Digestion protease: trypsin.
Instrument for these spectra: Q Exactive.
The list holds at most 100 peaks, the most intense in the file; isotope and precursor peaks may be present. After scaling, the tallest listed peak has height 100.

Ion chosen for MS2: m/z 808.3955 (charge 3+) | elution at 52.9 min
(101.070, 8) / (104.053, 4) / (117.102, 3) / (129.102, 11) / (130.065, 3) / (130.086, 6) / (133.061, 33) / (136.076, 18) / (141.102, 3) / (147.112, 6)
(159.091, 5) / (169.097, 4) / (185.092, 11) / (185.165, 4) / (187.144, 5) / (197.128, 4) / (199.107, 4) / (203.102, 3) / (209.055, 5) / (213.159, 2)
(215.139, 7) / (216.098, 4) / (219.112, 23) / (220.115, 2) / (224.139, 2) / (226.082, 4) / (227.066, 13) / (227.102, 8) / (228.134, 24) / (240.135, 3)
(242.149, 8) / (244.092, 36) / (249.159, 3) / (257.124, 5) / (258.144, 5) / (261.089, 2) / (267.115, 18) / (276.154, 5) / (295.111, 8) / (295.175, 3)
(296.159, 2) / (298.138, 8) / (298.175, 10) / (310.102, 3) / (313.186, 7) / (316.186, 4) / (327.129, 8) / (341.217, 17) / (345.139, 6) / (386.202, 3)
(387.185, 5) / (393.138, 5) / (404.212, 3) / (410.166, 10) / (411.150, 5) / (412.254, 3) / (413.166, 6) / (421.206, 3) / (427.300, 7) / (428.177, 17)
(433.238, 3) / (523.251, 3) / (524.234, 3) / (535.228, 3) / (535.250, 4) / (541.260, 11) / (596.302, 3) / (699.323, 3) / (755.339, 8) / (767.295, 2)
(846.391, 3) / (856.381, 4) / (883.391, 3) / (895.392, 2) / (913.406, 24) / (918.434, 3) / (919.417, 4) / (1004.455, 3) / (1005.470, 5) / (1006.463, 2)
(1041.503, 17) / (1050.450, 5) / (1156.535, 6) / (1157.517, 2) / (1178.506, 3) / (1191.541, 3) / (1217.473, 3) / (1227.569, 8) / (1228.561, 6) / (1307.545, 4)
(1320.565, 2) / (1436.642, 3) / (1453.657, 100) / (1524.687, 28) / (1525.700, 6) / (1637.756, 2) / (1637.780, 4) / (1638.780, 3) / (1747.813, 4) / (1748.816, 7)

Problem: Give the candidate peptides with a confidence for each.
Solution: DQTTLVQLAPEADKGTGYMQEK - 99%

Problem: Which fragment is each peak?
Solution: y(1) (147.11) | y(2) (276.15) | y(3) (404.21) | y(4) (535.25) | y(6) (755.34) | y(7) (856.38) | y(8) (913.41) | y(9) (1041.50) | y(10) (1156.54) | y(11) (1227.57) | y(13) (1453.66) | y(14) (1524.69) | y(15) (1637.78) | b(2) (244.09) | b(3) (345.14) | y(1)-H2O (129.10) | y(1)-NH3 (130.09) | y(2)-H2O (258.14) | y(2)-NH3++ (130.07) | y(3)-H2O (386.20) | y(3)-NH3 (387.19) | y(8)-H2O (895.39) | y(13)-NH3 (1436.64) | y(16)-H2O (1747.81) | y(16)-NH3 (1748.82) | b(2)-H2O (226.08) | b(2)-NH3 (227.07) | b(3)-H2O (327.13) | b(4)-H2O (428.18) | b(5)-H2O (541.26) | a(2) (216.10) | int AP-CO (141.10) | int AP (169.10) | int TT-H2O (185.09) | int LV-CO (185.17) | int TL-CO (187.14) | int TL-H2O (197.13) | int PE-CO (199.11) | int TT (203.10) | int LV (213.16) | int TL (215.14) | int PE (227.10) | int VQ (228.13) | int QL (242.15) | int YM-CO (267.12) | int YM (295.11) | int APE (298.14) | int TTL-H2O (298.18) | int QLA (313.19) | int TTL (316.19) | int LVQ (341.22) | int VQLA (412.25) | int PEAD (413.17) | imm Q (101.07) | imm M (104.05) | imm Y (136.08) | y(14) isotope (1525.70) | y(15) isotope (1638.78)